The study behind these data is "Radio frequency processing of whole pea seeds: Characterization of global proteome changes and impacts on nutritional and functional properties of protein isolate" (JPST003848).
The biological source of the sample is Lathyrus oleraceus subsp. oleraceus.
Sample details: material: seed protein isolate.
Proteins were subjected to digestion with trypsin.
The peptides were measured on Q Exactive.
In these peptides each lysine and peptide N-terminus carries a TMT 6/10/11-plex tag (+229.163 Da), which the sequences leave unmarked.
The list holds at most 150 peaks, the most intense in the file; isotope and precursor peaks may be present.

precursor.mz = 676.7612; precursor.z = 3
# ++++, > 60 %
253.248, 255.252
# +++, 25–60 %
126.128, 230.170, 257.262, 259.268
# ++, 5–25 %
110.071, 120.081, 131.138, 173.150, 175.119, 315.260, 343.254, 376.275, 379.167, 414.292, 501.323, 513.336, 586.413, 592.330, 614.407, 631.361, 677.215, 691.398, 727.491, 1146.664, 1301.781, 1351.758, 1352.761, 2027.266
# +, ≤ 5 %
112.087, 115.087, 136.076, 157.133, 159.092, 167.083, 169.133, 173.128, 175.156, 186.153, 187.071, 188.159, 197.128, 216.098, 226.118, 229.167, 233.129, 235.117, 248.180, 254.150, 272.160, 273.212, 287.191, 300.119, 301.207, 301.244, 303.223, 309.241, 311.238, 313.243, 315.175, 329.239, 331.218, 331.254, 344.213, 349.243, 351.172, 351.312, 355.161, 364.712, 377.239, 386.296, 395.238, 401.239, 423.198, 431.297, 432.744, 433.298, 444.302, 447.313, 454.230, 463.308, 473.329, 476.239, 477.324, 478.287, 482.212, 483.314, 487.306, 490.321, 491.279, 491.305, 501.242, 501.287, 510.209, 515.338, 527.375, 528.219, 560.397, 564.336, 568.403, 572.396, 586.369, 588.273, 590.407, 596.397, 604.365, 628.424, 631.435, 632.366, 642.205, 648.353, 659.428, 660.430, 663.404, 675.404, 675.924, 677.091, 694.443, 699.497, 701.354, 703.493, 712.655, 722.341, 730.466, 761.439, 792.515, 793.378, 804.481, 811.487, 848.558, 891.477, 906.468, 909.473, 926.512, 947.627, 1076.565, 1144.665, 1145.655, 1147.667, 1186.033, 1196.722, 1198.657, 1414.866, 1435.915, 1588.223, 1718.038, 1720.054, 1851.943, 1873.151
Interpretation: LASLIPQEVKDK
Chance of being right: 0.99
Other contenders: none
Mods: only the fixed ones
Monoisotopic mass: 2027.2599 Da
Matched intensity: 33%
Cleavages seen: 9 of 11
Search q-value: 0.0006
Assigned peaks:
- 230.170: intact tag
- 126.128: reporter ion
- 1301.781: y7
- 376.275: y1
- 131.138: reporter ion
- 614.407: b4
- 501.323: b3
- 727.491: b5
- 343.254: b1
- 414.292: b2
- 315.260: a1
- 586.413: a4
- 596.397: b4-H2O
- 947.627: y4
- 1414.866: y8
- 386.296: a2
- 699.497: a5
- 483.314: b3-H2O
- 491.305: y2
- 473.329: a3
- 848.558: y3